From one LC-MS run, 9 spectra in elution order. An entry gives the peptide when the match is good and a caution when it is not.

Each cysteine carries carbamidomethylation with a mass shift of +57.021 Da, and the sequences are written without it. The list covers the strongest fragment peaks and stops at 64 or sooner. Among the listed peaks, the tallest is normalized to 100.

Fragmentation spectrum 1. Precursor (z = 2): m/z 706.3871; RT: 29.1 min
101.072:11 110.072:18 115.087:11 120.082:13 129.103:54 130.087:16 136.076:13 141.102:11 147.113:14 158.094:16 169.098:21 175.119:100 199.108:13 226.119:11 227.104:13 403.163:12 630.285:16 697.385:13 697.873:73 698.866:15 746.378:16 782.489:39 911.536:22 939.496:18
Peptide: RTNEEPLVQAVR, probability 0.90
Molecular formula: C59H102N20O20
Organism: Myxococcus xanthus
Neutral mass: 1410.760 Da
Peak annotations:
ion	m/z
y1 +R	175.119
y7	782.489
y8 +E	911.536
b5	630.285
b8 +PLV	939.496
y1-17	158.094
precursor-18^2	697.385
precursor-17^2	697.873
internal EP-28	199.108
internal EP	227.104
immonium Q	101.072

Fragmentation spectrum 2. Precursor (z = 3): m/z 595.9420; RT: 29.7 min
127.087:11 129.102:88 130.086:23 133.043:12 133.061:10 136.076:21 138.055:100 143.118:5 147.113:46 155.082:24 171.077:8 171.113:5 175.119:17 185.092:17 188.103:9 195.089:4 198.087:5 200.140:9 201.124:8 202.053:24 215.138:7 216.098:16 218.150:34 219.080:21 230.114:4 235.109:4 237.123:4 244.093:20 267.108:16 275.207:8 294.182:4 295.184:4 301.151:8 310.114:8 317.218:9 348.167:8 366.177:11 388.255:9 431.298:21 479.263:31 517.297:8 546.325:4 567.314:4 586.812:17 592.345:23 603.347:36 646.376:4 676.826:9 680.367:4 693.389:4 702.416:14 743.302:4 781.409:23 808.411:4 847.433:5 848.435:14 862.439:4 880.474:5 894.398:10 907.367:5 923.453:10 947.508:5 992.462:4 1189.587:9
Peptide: not identified
Neutral mass: 1784.804 Da

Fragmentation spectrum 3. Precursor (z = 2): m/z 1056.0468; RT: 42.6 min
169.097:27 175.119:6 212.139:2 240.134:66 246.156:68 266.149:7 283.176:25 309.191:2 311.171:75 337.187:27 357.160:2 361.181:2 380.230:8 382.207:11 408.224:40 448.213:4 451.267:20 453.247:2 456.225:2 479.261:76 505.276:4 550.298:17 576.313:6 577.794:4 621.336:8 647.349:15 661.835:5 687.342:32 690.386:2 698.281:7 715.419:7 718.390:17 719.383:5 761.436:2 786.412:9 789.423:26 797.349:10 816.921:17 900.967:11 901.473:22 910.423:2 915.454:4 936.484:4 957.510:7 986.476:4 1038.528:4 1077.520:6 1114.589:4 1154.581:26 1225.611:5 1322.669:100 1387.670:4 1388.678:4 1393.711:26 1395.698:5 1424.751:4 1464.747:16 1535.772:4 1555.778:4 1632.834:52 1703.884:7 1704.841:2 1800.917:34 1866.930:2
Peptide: no confident match
Neutral mass: 2110.079 Da

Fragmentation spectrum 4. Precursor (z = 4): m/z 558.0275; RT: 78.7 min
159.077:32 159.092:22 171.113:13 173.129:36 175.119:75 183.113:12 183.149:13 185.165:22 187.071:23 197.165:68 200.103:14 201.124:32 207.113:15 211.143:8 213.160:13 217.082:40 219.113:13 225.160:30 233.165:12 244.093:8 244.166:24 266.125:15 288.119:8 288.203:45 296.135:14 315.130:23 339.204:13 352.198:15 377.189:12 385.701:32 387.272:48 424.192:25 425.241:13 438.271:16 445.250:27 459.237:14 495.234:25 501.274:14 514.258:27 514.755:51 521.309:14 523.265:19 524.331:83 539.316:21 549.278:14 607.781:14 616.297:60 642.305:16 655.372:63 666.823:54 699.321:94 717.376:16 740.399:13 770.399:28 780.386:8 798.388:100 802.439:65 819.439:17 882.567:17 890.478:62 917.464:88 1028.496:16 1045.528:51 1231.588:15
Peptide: no peptide assigned
Neutral mass: 2228.081 Da

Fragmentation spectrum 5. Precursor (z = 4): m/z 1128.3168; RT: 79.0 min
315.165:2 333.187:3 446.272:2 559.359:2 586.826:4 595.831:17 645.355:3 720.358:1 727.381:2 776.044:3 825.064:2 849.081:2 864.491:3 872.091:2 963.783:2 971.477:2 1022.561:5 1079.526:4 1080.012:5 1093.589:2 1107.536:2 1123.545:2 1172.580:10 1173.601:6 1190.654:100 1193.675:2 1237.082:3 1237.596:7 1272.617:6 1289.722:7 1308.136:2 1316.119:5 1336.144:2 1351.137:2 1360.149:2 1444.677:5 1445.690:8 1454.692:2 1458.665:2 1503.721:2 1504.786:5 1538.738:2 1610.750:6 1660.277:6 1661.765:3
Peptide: unidentified
Neutral mass: 4509.238 Da

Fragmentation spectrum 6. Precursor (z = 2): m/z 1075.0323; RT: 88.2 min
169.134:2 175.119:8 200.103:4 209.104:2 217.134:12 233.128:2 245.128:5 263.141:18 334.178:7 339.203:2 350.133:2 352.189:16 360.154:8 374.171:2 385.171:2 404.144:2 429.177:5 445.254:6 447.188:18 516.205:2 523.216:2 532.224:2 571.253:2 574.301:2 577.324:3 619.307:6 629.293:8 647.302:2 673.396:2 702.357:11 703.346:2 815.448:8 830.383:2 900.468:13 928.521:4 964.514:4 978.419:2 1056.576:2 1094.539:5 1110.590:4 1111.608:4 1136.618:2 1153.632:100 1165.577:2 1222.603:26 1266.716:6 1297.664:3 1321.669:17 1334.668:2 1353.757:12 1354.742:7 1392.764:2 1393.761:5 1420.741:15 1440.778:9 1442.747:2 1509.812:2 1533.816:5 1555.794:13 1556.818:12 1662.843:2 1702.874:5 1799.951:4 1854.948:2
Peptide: unassigned
Neutral mass: 2148.050 Da

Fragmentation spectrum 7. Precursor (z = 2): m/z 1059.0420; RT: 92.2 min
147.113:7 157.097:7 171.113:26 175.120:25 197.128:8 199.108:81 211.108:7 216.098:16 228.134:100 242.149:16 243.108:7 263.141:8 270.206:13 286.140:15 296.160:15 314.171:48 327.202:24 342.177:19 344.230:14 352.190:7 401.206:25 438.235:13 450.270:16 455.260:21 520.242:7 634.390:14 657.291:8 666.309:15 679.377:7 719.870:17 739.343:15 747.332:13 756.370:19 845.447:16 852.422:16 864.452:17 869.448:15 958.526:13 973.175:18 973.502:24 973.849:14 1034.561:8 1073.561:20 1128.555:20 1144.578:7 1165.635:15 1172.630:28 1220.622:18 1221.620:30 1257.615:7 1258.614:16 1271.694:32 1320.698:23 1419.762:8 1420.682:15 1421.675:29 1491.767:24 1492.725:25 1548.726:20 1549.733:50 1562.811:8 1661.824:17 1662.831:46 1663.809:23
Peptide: no confident match
Neutral mass: 2116.069 Da

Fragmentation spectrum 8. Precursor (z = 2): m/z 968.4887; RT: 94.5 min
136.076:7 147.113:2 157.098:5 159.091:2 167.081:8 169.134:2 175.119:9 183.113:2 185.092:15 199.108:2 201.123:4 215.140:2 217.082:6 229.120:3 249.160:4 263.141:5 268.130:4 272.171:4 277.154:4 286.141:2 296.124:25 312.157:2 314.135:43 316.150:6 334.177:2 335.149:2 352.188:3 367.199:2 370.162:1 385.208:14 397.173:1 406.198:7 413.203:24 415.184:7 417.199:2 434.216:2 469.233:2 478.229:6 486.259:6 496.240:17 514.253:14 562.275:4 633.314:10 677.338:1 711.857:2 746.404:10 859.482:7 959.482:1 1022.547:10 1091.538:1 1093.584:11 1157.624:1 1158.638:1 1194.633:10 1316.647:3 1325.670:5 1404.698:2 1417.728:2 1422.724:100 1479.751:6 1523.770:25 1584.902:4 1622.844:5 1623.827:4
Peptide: not identified
Neutral mass: 1934.963 Da

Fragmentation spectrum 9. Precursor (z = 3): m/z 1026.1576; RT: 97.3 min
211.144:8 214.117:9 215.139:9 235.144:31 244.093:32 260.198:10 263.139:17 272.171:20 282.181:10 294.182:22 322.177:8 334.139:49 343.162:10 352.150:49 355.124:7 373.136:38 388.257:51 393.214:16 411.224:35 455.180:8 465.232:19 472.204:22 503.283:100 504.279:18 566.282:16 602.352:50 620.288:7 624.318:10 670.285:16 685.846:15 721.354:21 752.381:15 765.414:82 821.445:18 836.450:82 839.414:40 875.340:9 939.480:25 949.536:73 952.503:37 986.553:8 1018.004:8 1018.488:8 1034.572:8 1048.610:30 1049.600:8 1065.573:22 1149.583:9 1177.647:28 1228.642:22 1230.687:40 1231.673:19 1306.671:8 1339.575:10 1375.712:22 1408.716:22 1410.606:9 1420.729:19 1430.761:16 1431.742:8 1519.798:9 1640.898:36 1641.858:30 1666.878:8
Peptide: not identified
Neutral mass: 3075.451 Da

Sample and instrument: Taxon: Myxococcus xanthus DK 1622. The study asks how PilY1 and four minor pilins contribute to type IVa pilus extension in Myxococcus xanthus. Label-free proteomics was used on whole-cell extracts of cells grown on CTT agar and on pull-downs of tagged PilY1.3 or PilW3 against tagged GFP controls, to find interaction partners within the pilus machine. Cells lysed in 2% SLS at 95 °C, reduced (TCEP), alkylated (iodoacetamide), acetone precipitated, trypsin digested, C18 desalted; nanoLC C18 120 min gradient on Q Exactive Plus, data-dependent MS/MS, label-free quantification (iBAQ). Sample conditions: strain: DK1622 derivative. Digestion of the proteins employed trypsin.